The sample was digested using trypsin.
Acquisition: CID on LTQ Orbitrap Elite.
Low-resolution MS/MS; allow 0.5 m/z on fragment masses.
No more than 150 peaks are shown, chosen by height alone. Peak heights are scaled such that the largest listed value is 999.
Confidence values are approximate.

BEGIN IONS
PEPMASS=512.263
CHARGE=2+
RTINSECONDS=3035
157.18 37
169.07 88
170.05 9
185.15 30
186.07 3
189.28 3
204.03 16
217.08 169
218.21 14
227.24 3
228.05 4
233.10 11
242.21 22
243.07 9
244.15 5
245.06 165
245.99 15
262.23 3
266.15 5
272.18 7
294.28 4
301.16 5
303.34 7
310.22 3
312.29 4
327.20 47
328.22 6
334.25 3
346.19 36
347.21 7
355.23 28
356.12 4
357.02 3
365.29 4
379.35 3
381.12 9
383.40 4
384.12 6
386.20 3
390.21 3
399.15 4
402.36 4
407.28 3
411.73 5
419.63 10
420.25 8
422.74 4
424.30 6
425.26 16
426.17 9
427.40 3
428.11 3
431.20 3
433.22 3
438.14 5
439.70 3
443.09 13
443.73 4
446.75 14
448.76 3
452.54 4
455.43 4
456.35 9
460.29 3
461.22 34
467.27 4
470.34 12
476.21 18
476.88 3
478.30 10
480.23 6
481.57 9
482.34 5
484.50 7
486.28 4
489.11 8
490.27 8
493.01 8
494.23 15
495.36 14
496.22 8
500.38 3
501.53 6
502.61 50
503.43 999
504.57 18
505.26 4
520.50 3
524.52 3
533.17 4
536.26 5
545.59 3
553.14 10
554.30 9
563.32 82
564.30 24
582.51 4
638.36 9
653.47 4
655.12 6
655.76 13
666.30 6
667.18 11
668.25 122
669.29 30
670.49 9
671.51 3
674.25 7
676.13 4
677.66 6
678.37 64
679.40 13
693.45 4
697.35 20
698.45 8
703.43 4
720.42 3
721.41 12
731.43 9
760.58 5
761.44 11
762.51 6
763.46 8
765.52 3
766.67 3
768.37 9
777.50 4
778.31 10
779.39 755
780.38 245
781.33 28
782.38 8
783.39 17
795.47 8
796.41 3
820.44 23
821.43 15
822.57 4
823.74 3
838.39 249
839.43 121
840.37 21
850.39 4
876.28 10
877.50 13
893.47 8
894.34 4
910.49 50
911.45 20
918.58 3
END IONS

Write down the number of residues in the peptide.
Its length is 9 residues.

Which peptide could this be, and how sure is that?
IMTDPYVGK
ID confidence: high

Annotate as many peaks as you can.
217.08 a2 | 245.06 b2 | 346.19 b3 | 461.22 b4 | 503.43 parent-H2O^2 | 563.32 y5 | 564.30 y5 M+1 | 678.37 y6 | 679.40 y6 M+1 | 779.39 y7 | 780.38 y7 M+1 | 820.44 b7 | 821.43 b7 M+1 | 910.49 y8 | 911.45 y8 M+1